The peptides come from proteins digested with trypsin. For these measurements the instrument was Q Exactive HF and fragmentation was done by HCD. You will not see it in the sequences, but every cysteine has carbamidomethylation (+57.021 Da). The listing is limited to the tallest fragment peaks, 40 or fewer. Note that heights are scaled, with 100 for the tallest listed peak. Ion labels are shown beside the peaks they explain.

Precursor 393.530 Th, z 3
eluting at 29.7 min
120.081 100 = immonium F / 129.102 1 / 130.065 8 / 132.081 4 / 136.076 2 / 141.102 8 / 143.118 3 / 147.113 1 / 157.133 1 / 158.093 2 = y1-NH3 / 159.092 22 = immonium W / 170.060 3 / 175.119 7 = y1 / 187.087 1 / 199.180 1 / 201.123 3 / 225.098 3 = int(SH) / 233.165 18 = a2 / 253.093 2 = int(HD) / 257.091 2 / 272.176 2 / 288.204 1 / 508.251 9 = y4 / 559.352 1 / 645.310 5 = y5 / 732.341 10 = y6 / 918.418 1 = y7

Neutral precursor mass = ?
(m/z − 1.00728) × 3 = 1177.568 Da.

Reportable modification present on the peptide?
No.

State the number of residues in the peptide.
9 residues in total.

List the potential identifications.
FIWSHDAFR (prob. 0.99)

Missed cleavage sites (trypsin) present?
There are none.